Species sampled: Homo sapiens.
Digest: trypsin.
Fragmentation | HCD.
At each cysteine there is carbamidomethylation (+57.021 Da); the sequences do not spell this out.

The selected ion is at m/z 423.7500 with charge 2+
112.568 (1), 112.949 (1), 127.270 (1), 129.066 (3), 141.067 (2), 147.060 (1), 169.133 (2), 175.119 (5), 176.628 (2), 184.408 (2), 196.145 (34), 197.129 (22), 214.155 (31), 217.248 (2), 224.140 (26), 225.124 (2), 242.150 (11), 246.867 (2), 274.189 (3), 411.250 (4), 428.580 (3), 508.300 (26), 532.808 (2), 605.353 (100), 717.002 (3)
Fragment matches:
y1 +R	175.119
y2 +V	274.189
y3 +H	411.250
y4 +P	508.300
y5 +P	605.353
b2 +QL	242.150
b2-H2O	224.140
b2-NH3	225.124
a2	214.155
ID: QLPPHVR [almost certain]
Mods: none | Intensity explained: 71% | Protein: Echinoderm microtubule-associated protein-like 1 (EML1, O00423) | Taxon: Homo sapiens